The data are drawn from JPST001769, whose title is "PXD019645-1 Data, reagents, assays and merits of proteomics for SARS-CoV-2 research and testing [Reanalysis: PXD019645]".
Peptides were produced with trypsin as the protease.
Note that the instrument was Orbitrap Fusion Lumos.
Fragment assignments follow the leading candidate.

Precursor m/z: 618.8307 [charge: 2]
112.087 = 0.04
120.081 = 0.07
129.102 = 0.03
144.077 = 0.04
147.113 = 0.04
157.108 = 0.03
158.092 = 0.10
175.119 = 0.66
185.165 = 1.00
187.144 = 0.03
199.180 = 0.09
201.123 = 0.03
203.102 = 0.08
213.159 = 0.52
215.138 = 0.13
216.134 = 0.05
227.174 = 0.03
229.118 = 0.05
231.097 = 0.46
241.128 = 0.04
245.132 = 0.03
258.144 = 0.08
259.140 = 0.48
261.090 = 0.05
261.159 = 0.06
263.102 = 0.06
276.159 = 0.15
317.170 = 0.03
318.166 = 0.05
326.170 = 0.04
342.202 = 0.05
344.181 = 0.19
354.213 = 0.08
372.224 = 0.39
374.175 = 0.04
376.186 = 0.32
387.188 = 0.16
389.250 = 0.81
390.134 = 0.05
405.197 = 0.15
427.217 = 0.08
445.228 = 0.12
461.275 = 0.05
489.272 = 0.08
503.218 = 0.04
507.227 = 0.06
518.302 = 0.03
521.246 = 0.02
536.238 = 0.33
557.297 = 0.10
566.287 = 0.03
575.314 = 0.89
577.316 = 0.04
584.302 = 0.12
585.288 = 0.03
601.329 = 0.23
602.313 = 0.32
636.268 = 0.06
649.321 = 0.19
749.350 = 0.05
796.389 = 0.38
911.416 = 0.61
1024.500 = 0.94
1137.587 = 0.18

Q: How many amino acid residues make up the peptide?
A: Number of residues: 10.

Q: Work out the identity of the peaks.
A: 147.113 (y1 +K), 405.197 (y3 +EE), 536.238 (y4 +M), 649.321 (y5 +L), 796.389 (y6 +F), 911.416 (y7 +D), 1024.500 (y8 +L), 1137.587 (y9 +L), 213.159 (b2 +VL), 129.102 (y1-H2O), 258.144 (y2-H2O), 387.188 (y3-H2O), 185.165 (a2), 199.180 (int. LL-CO), 201.123 (int. LD-CO), 227.174 (int. LL), 229.118 (int. LD), 245.132 (int. LM), 261.090 (int. ME), 261.159 (int. FL), 263.102 (int. DF), 342.202 (int. LLD), 374.175 (int. LME), 376.186 (int. LDF), 390.134 (int. MEE), 489.272 (int. LLDF), 503.218 (int. LMEE), 507.227 (int. DFLM), 120.081 (Imm-F)

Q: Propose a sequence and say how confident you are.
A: VLLDFLMEEK (99%)